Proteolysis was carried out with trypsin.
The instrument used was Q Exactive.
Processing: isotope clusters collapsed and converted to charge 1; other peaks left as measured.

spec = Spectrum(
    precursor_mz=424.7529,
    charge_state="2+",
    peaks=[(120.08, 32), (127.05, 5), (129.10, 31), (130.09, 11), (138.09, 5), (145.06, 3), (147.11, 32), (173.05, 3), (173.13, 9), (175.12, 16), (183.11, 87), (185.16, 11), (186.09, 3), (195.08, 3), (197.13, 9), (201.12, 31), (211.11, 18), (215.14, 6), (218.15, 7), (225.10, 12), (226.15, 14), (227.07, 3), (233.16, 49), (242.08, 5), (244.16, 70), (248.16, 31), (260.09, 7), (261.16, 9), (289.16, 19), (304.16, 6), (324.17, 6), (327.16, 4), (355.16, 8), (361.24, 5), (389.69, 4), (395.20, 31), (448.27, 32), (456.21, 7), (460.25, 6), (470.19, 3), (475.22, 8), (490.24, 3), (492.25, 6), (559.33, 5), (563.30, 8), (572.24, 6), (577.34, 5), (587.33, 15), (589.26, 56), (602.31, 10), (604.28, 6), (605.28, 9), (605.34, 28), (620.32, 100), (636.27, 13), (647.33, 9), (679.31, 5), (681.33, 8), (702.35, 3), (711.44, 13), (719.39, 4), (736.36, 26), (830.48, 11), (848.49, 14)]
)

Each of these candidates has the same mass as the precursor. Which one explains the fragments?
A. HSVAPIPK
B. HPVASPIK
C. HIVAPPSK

The answer is A. b and y ions matched to peaks: 8 for A, 3 for B and 2 for C.

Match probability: 0.99
Fragment matches: {"244.16": "y2", "147.11": "y1", "129.10": "y1-H2O", "395.20": "b4", "605.34": "b6", "587.33": "b6-H2O", "848.49": "prec", "226.15": "y2-H2O", "711.44": "y7", "225.10": "b2", "130.09": "y1-NH3", "492.25": "b5", "324.17": "b3", "577.34": "a6"}